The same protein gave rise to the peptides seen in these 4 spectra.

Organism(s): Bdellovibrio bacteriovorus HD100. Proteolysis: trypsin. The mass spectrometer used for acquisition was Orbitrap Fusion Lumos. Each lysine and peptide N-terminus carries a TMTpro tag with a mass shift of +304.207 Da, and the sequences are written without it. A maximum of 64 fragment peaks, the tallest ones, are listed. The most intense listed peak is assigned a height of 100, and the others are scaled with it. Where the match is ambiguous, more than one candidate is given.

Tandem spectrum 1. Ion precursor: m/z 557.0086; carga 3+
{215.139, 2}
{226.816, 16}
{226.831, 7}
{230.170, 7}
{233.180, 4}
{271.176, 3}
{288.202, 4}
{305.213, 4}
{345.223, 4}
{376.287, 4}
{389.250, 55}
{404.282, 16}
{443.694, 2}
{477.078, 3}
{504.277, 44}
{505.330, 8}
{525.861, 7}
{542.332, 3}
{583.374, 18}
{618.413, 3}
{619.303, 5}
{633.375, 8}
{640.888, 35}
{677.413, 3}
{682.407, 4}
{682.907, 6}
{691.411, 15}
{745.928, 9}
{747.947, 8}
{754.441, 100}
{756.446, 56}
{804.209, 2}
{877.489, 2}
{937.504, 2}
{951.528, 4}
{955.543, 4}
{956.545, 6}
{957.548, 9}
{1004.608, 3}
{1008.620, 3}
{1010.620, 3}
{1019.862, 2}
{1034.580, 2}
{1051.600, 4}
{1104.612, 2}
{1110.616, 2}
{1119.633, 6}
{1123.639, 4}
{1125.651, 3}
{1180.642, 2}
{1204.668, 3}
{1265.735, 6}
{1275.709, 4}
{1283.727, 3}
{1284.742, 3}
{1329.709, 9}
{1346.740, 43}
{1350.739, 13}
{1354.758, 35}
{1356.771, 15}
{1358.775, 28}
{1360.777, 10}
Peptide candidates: {"VTIKDDTIR": 0.99}
Explained peaks:
ion	m/z
y(3)	389.250
y(4)	504.277
b(6)^2	640.888
b(5)^2	583.374
b(1)	404.282
b(7)^2	691.411
b(2)	505.330
y(8)^2	633.375
b(8)^2	747.947
b(4)^2	525.861
b(7)-H2O^2 isotope	682.907
y(8)	1265.735
y(5)	619.303
b(7)-H2O^2	682.407
a(1)	376.287
intact tag	305.213
y(6)	1051.600
y(2)	288.202
b(3)	618.413
y(2)-NH3	271.176
y(6)-NH3	1034.580

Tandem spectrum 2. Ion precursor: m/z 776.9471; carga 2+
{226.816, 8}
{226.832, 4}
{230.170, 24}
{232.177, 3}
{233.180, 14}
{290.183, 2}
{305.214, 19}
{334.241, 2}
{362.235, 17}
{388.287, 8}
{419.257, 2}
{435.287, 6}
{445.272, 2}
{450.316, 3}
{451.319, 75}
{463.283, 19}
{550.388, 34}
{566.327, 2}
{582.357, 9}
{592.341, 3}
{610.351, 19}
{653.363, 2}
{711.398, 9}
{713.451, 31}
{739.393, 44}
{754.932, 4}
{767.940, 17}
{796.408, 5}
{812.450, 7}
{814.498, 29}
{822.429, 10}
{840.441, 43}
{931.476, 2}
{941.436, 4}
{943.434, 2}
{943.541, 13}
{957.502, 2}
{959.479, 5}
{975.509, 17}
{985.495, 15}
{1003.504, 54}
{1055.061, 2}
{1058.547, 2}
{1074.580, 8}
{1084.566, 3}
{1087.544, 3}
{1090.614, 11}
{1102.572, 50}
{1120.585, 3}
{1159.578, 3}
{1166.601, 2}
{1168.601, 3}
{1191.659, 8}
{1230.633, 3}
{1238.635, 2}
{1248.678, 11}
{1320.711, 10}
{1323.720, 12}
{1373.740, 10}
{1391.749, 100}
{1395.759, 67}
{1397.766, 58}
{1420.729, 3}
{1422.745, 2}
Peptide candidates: {"GTFETYVK": 0.99}
Explained peaks:
ion	m/z
y(1)	451.319
b(6)	1003.504
b(7)	1102.572
b(4)	739.393
b(5)	840.441
y(2)	550.388
y(3)	713.451
y(4)	814.498
b(3)	610.351
b(2)	463.283
intact tag	305.214
p-H2O^2	767.940
a(6)	975.509
b(1)	362.235
b(6)-H2O	985.495
y(5)	943.541
y(6)	1090.614
b(5)-H2O	822.429
a(3)	582.357
a(4)	711.398
a(7)	1074.580
y(7)	1191.659
a(5)	812.450
a(2)	435.287
b(7)-H2O	1084.566
b(3)-H2O	592.341
b(2)-H2O	445.272
a(1)	334.241

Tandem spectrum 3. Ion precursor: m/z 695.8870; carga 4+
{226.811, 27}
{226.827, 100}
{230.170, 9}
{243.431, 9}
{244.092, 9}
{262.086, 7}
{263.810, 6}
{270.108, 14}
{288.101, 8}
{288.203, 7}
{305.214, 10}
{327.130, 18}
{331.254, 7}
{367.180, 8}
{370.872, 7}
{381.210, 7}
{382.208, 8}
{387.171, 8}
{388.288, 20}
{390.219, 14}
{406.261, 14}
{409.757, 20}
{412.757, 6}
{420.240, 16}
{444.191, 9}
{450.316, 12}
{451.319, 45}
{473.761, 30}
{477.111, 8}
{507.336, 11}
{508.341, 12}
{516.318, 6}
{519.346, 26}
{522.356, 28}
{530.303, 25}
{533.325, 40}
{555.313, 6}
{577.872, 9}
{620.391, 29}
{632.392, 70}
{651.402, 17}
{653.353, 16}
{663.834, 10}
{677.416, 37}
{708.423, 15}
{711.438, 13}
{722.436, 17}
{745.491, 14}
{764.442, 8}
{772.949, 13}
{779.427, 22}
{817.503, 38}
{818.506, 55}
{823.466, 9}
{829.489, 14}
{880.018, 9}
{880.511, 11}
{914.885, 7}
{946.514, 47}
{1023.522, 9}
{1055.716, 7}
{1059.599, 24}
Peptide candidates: {"DIVM(+15.99)NETLENFKAEAK": 0.99}
Explained peaks:
ion	m/z
b(3)	632.392
y(1)	451.319
b(2)	533.325
y(2)	522.356
b(4)	779.427
y(4)	722.436
y(3)	651.402
b(1)	420.240
y(7)^2	708.423
y(9)^2	829.489
y(8)^2	772.949
intact tag	305.214
y(10)^2	880.018
y(5)^2	577.872
internal ENFK	823.466
y(8)-NH3^2	764.442

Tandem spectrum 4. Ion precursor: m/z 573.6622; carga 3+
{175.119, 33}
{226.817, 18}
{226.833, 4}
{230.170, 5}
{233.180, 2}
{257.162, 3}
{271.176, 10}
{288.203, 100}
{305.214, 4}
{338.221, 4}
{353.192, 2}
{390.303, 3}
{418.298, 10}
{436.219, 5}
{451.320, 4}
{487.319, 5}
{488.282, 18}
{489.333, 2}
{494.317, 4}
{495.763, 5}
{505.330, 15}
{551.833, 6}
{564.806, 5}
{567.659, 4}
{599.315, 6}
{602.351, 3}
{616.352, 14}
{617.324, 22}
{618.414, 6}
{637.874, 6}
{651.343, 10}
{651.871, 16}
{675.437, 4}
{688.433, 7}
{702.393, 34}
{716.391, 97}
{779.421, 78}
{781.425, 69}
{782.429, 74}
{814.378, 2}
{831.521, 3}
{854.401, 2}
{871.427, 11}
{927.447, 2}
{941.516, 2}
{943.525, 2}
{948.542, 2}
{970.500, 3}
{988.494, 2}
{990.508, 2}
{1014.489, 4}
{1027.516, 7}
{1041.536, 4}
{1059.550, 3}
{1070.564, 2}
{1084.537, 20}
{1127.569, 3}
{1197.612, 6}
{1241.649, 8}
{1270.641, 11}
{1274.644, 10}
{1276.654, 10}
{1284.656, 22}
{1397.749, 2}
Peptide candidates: {"ISLGGVRDEAEIR": 0.99}
Explained peaks:
ion	m/z
y(2)	288.203
b(11)^2	716.391
y(1)	175.119
y(12)-NH3	1284.656
y(5)	617.324
y(10)-NH3	1084.537
y(4)	488.282
b(10)^2	651.871
b(2)	505.330
b(9)^2	616.352
y(7)-NH3	871.427
b(1)	418.298
y(12)^2	651.343
y(2)-NH3	271.176
y(9)-NH3	1027.516
y(11)-NH3	1197.612
b(8)^2	551.833
b(3)	618.414
y(5)-H2O	599.315
y(7)-NH3^2	436.219
b(2)-H2O	487.319
p-H2O^3	567.659
intact tag	305.214
b(7)^2	494.317
b(4)	675.437
a(1)	390.303
y(8)-NH3	970.500
b(6)	831.521

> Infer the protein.
Lon protease (lon, Q6MH16).

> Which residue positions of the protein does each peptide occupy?
GTFETYVK (134-141), ISLGGVRDEAEIR (378-390), VTIKDDTIR (520-528), DIVMNETLENFKAEAK (557-572).

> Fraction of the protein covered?
Coverage 6% (46/831 residues).